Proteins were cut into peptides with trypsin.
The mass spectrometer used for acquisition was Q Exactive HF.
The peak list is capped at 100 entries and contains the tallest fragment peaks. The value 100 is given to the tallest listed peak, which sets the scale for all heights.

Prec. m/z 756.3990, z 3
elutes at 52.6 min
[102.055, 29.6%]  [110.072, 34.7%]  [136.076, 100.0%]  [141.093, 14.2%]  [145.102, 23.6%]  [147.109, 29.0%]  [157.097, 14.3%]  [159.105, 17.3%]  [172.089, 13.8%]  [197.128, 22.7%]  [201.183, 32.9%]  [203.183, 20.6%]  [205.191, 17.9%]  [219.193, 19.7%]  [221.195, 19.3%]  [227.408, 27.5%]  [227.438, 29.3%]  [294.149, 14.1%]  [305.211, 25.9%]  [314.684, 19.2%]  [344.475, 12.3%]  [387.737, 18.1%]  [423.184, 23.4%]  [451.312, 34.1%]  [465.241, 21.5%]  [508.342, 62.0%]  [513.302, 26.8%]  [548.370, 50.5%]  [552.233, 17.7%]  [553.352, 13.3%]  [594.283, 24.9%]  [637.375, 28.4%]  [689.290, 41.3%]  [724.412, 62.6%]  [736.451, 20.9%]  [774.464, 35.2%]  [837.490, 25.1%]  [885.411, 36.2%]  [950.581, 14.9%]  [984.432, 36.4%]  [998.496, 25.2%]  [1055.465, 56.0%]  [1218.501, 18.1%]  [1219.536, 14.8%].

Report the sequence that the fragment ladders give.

The precursor m/z of 756.3990 at charge 3+ translates to a neutral mass of 2266.175 Da.

y ions: C-terminus first, starting mass water plus a proton (19.018):
y1 451.312: +432.294 = K(+304.21)
y2 637.375: +186.063 = E(+57.02)
y3 724.412: +87.037 = S
y4 837.490: +113.078 = L/I
y5 950.581: +113.091 = L/I
Between the last y ion and the whole peptide (MH+): 1316.60 = residues not identified by this step

b series, read from the N-terminus, starting from a proton (1.007):
b1 465.241: +464.234 = C(+57.02) with the terminal +304.21
b2 594.283: +129.042 = E
b? 984.432: +390.149 = residues not identified by this step
b? 1055.465: +71.033 = A

Given the precursor mass, the b ion at 1055.465 and the y ion at 950.581 break bonds that are 262.14 apart: a gap that could be V + Y

That gives [iTRAQ8plex]-C[Carbamidomethyl]E(390.149 Da)A(262.14 Da)LLSE[Carbamidomethyl]K[iTRAQ8plex]; these steps do not settle the rest. Read L as L or I.

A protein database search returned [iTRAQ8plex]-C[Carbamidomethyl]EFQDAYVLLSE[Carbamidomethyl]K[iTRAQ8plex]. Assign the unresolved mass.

FQD accounts for the 390.149 gap (calc. 390.154).
YV accounts for the 262.14 gap (calc. 262.132).
Peptide mass: 2266.176 Da (calculated).

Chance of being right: 90%
Assigned peaks:
  136.076 imm Y
  724.412 y3+
  1055.465 b6+
  984.432 b5+
  451.312 y1+
  102.055 imm E
  637.375 y2+
  305.211 cleaved tag
  837.490 y4+
  594.283 b2+
  465.241 b1+
  950.581 y5+